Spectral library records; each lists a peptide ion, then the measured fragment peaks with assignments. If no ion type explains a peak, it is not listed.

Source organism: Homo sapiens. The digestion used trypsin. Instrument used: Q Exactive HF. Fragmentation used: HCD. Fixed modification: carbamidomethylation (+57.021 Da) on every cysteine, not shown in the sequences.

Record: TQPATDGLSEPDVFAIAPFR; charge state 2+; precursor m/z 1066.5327
141.102	9	internal PA-CO
169.097	21	internal PA
175.119	8	y1
230.113	44	b2
252.133	8	internal PAT-H2O
270.144	22	internal PAT
274.103	5	internal TDG
327.166	6	b3
385.170	32	internal PATD
419.239	24	y3
442.192	12	internal PATDG
459.220	5	internal PDVF
490.276	36	y4
555.275	15	internal PATDGL
603.361	8	y5
674.397	8	y6
821.465	14	y7
920.530	22	y8
942.972	7	y18-H2O^2+
943.475	13	y18-NH3^2+
951.980	16	y18^2+
1132.612	100	y10
1261.656	25	y11
1348.687	71	y12
1461.779	9	y13
1518.792	30	y14
1633.820	14	y15
1634.814	17	y15 isotope
1734.866	18	y16
1902.949	20	y18
Estimated confidence: near certain, 99%

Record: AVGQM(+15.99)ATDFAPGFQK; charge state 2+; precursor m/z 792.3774
120.081	12	Imm-F
129.102	11	y1-H2O
130.086	5	y1-NH3
143.118	26	a2
147.113	11	y1
155.082	6	internal PG
171.112	20	b2
186.086	21	internal GQ
257.159	8	y2-H2O
258.144	11	y2-NH3
275.171	8	y2
333.122	8	internal GQM(+15.99)
422.239	9	y3
430.209	10	internal PGFQ
439.229	5	b5-CH4SO
503.228	5	b5
576.312	100	y5
647.348	27	y6
790.332	6	b8
794.417	11	y7
909.439	14	y8
1010.484	22	y9
1081.528	20	y10
1164.561	8	y11-CH4SO
1228.567	7	y11
Estimated confidence: near certain, 99%